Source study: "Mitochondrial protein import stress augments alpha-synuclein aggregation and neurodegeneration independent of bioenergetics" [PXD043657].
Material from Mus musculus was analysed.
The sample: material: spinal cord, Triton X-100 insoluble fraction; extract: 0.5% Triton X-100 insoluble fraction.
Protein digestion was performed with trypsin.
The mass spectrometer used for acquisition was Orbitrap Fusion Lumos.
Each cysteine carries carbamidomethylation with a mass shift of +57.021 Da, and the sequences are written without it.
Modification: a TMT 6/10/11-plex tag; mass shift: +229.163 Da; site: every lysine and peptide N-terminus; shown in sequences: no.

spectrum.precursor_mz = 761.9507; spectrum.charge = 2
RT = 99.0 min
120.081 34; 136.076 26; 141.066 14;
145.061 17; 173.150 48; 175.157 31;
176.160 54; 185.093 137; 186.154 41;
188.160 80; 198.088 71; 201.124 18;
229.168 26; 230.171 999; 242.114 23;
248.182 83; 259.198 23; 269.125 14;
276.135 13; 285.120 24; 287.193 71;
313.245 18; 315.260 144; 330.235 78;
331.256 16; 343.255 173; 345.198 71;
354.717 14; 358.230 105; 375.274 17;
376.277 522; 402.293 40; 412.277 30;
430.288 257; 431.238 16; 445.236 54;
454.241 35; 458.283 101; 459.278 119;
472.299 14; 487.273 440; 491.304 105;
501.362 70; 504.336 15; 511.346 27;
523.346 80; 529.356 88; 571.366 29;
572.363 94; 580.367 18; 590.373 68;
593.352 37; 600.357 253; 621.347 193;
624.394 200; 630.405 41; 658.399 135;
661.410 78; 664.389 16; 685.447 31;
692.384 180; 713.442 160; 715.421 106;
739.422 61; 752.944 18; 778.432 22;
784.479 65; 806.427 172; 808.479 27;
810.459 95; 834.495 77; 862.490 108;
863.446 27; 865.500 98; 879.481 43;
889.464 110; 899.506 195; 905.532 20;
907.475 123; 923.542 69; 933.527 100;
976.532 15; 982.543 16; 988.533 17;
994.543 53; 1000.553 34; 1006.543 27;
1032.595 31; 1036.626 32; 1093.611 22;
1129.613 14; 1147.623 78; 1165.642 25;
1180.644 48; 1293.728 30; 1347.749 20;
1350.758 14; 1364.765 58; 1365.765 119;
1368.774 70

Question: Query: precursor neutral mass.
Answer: 1521.887 Da, from (m/z − 1.00728) × 2.

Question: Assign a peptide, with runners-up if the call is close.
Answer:
  LSVEGFAVDK: 99%

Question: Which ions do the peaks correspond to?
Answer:
  120.081 Imm-F
  230.171 intact tag
  276.135 internal GFA
  315.260 a1
  343.255 b1
  376.277 y1
  402.293 a2
  412.277 b2-H2O
  430.288 b2
  491.304 y2
  501.362 a3
  511.346 b3-H2O
  529.356 b3
  572.363 y3-H2O
  590.373 y3
  630.405 a4
  658.399 b4
  661.410 y4
  715.421 b5
  752.944 p-H2O 2+
  808.479 y5
  834.495 a6
  862.490 b6
  865.500 y6
  905.532 a7
  933.527 b7
  976.532 y7-H2O
  994.543 y7
  1032.595 b8
  1093.611 y8
  1129.613 b9-H2O
  1147.623 b9
  1180.644 y9
Apparently also in the isolation window: GAEILADTFK (2+), giving b2 358.230, b3 487.273, y2 523.346, b4 600.357, y3 624.394, b5 713.442, y4 739.422, b6 784.479, y5 810.459, b7 899.506, y6 923.542, b8 1000.553, y7 1036.626